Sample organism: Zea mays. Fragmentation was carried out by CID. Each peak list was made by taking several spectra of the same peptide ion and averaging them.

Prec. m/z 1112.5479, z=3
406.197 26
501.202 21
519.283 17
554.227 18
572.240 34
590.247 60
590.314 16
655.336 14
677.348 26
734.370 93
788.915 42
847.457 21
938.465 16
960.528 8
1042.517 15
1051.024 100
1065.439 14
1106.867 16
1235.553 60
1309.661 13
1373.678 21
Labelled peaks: y4+ (406.197) | y5+ (519.283) | y6+ (590.314) | y7+ (677.348) | y8+ (734.370) | y9+ (847.457) | y10+ (960.528) | y13+ (1309.661) | y13++ (655.336) | y16++ (788.915) | y19++ (938.465) | y21++ (1051.024) | y28++ (1373.678) | b6+ (590.247) | b11+ (1065.439) | b13+ (1235.553) | y21-NH3++ (1042.517) | b5-H2O+ (501.202) | b6-H2O+ (572.240) | precursor-NH3+++ (1106.867)
Top hit: SWSSAAPSSGFGIPQANNPGLFSDLLGSALGSSR
How sure: high
Mods: none | Molecular formula: C146H223N41O49 | Calculated monoisotopic mass: 3334.6218 Da | Cleavages seen: 13 of 33